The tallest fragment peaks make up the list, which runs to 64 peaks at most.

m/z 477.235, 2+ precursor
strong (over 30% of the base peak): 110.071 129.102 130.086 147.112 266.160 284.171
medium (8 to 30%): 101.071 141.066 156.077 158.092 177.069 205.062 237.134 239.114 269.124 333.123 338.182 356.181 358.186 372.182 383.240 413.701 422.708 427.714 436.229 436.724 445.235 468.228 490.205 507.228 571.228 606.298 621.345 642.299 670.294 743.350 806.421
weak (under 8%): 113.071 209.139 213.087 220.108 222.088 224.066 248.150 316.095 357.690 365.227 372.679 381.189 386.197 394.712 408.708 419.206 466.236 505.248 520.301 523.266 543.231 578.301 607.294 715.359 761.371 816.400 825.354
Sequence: M(ox)GQTHVHK
Confidence in the match: high, 99%
Elemental formula: C39H64N14O12S; Matched intensity: 70%; Bonds covered: 7 of 7; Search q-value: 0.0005
Marked peaks:
immonium Q	101.07
immonium H	110.07
y1-H2O	129.10
y1-NH3	130.09
b2-CH4SO	141.07
y1	147.11
a2	177.07
b2	205.06
internal HV-CO	209.14
internal HV	237.13
internal TH	239.11
y2-H2O	266.16
b3-CH4SO	269.12
y2	284.17
b3-NH3	316.10
b3	333.12
internal THV	338.18
y3-H2O	365.23
y3	383.24
y7-H2O++	394.71
p-CH4SO++	445.24
p-H2O++	468.23
b5-CH4SO	507.23
y4	520.30
a5	543.23
b5	571.23
b6-CH4SO	606.30
y5	621.35
a6	642.30
b6	670.29
y7	806.42

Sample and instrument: The sample was digested using trypsin. The instrument was Q Exactive, and the fragmentation method was HCD.